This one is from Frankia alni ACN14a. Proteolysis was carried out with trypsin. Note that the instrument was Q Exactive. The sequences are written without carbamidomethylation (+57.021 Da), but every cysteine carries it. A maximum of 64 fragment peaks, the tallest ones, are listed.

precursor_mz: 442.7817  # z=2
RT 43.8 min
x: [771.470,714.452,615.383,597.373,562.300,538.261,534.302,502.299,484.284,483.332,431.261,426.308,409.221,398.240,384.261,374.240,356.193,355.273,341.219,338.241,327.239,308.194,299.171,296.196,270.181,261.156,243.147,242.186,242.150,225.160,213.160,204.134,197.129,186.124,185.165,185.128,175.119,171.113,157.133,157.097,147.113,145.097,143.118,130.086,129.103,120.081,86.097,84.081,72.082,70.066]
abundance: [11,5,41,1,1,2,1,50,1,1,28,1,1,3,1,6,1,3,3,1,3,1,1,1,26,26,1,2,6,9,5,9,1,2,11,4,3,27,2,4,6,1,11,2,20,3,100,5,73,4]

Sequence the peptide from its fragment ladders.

With a charge of 2+, the precursor at m/z 442.7817 amounts to 883.549 Da as a neutral molecule.

y series, C-terminal residue first, counted from water plus a proton (19.018):
y1 147.113: +128.095 = K
y2 204.134: +57.021 = G
y3 261.156: +57.022 = G
y4 374.240: +113.084 = L/I
y5 431.261: +57.021 = G
y6 502.299: +71.038 = A
y7 615.383: +113.084 = L/I
y8 714.452: +99.069 = V
y9 771.470: +57.018 = G
Interval from the last y ion to the full peptide (MH+): 113.09 = L/I

b series, reading in from the N-terminus, initial value a proton (1.007):
b2 171.113: +170.106 = maybe A + V, or G + L/I; order not shown
b3 270.181: +99.068 = V

Match = LGVLAGLGGK, mass (calc.) = 883.549 Da. The ladders do not distinguish L from I.

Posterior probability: 0.99
Assigned peaks: 72.082 imm(V) | 84.081 imm(K-NH3) | 86.097 imm(L/I) | 129.103 y1-H2O | 130.086 y1-NH3 | 143.118 a2 | 147.113 y1 | 157.097 internal GV | 157.133 internal LA-CO | 171.113 b2 | 185.128 internal LA | 185.165 internal VL-CO | 186.124 y2-H2O | 204.134 y2 | 213.160 internal VL | 242.150 internal LAG | 242.186 a3 | 243.147 y3-H2O | 261.156 y3 | 270.181 b3 | 299.171 internal AGLG | 308.194 y7 2+ | 341.219 internal GVLA | 374.240 y4 | 431.261 y5 | 502.299 y6 | 615.383 y7 | 714.452 y8 | 771.470 y9